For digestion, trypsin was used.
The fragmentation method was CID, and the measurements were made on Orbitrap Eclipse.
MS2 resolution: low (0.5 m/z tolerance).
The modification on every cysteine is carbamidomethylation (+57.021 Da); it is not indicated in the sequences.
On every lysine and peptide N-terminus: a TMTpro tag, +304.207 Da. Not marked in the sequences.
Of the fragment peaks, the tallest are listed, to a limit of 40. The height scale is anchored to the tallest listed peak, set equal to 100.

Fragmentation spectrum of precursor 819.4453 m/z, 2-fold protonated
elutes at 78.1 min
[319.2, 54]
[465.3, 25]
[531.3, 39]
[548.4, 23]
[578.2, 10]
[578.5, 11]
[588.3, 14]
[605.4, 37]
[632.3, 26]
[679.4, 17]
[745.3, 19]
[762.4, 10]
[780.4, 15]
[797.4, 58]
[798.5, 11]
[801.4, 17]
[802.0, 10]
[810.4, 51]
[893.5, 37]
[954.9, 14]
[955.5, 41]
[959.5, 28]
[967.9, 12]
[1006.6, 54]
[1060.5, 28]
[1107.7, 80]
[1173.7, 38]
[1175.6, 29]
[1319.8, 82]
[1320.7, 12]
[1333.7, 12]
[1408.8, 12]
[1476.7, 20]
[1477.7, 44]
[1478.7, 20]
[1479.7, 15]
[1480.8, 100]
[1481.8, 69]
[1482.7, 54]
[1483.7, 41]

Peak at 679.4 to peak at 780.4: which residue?
The spacing of 101.0 matches threonine (T), whose residue mass is 101.0.

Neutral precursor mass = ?
1636.876 Da; that is (m/z − 1.00728) times 2.

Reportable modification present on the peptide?
No, there is none to report.

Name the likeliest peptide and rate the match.
CLTTLLTPDSGR 99%

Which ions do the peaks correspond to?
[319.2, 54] [y3]
[465.3, 25] [b1]
[531.3, 39] [y5]
[548.4, 23] [?]
[578.2, 10] [b2]
[578.5, 11] [?]
[588.3, 14] [?]
[605.4, 37] [?]
[632.3, 26] [y6]
[679.4, 17] [b3]
[745.3, 19] [y7]
[762.4, 10] [b4-H2O]
[780.4, 15] [b4]
[797.4, 58] [?]
[798.5, 11] [?]
[801.4, 17] [?]
[802.0, 10] [?]
[810.4, 51] [precursor-H2O^2]
[893.5, 37] [b5]
[954.9, 14] [?]
[955.5, 41] [?]
[959.5, 28] [y9]
[967.9, 12] [?]
[1006.6, 54] [b6]
[1060.5, 28] [y10]
[1107.7, 80] [b7]
[1173.7, 38] [y11]
[1175.6, 29] [?]
[1319.8, 82] [b9]
[1320.7, 12] [b9 isotope]
[1333.7, 12] [?]
[1408.8, 12] [?]
[1476.7, 20] [?]
[1477.7, 44] [?]
[1478.7, 20] [?]
[1479.7, 15] [?]
[1480.8, 100] [?]
[1481.8, 69] [?]
[1482.7, 54] [?]
[1483.7, 41] [?]

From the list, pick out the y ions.
y3, y5, y6, y7, y9, y10 and y11.

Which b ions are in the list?
b1, b2, b3, b4, b5, b6, b7 and b9.

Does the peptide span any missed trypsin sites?
No missed cleavages.

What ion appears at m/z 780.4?
The ion at m/z 780.4 is b4, corresponding to the first 4 residues (CLTT), charge 1+.